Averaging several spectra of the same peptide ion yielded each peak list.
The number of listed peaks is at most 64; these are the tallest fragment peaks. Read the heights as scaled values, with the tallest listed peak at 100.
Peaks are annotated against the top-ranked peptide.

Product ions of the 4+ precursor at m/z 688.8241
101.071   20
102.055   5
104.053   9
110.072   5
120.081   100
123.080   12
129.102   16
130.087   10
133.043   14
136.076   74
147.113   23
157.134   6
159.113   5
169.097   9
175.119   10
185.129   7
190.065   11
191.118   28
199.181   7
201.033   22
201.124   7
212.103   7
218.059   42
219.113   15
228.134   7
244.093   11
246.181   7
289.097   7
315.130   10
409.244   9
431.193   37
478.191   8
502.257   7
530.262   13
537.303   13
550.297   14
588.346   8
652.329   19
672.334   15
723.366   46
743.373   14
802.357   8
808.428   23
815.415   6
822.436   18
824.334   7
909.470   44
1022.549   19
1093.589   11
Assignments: y1 +K (147.11), y2 +V (246.18), y3 +Y (409.24), y4 +Q (537.30), y5 +D (652.33), y6 +A (723.37), y7 +V (822.44), y8 +S (909.47), y9 +L (1022.55), y10 +A (1093.59), b2 +GC[+57.0215] (218.06), y1-H2O (129.10), y1-NH3 (130.09), a2 (190.07), internal-AL-CO (157.13), internal-PA (169.10), internal-AL (185.13), internal-AF-CO (191.12), internal-LS (201.12), internal-AF (219.11), internal-DQ (244.09), internal-C[+57.0215]AG (289.10), internal-ADQ (315.13), internal-PAFD (431.19), internal-ADQY (478.19), internal-PAFDV (530.26), imm(Q) (101.07), imm(F) (120.08), imm(C(cam)) (133.04), imm(Y) (136.08)
Top candidate: GC[+57.0215]PAFDVAAAC[+57.0215]AGFTYALSVADQYVK (prob. 90%)
PTMs: carbamidomethylation on C2 and carbamidomethylation on C11
Theoretical neutral mass: 2751.2673 Da
Share of listed intensity explained: 77%
Species: Escherichia coli
Order not fixed by the main ion series: G1-C2, P3-Y16

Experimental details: Sample origin: Escherichia coli. The spectra were recorded with HCD fragmentation.